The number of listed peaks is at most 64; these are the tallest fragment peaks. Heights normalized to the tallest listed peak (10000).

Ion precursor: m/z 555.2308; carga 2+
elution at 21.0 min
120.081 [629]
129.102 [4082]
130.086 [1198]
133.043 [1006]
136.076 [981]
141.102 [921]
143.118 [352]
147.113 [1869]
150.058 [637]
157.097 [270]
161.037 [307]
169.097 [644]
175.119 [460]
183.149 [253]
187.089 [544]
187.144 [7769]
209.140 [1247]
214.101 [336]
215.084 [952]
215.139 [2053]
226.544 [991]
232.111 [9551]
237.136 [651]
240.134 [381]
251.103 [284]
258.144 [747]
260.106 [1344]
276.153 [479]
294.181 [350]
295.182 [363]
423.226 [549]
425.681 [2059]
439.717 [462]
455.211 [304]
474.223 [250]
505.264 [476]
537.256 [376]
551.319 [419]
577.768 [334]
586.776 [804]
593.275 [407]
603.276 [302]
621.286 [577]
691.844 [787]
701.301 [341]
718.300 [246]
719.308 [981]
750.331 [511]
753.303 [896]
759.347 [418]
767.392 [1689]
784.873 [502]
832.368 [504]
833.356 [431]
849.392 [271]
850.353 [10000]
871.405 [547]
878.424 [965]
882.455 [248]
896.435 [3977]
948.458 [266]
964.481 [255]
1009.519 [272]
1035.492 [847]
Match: C[Carbamidomethyl]VPC[Carbamidomethyl]REGTM
Reliability: high
Modifications: carbamidomethylation on C1 and carbamidomethylation on C4 | Molecular formula: C42H72N14O15S3 | Calculated monoisotopic mass: 1108.4464 Da | Precursor mass error: +0.6 ppm | Backbone bonds with an ion: 5 of 8 | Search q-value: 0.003 | Observed mass: 1108.447 Da | Termini: one end was not made by the enzyme | Order not shown by the fragments: C1-V2, R5-G7
Fragment assignments:
ion	m/z
a1	133.043
y1	150.058
a2	232.111
y2	251.103
b2	260.106
y7^2	425.681
y5	593.275
int PC[Carbamidomethyl]REGT	701.301
y6	753.303
y7	850.353

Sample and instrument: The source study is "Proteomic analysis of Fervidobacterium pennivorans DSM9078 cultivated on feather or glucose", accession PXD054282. Material from Fervidobacterium pennivorans DSM 9078 was analysed. Sample details: strain: DSM 9078; genome: CP003260. The digesting enzyme was trypsin. These spectra were measured on Orbitrap Exploris 480.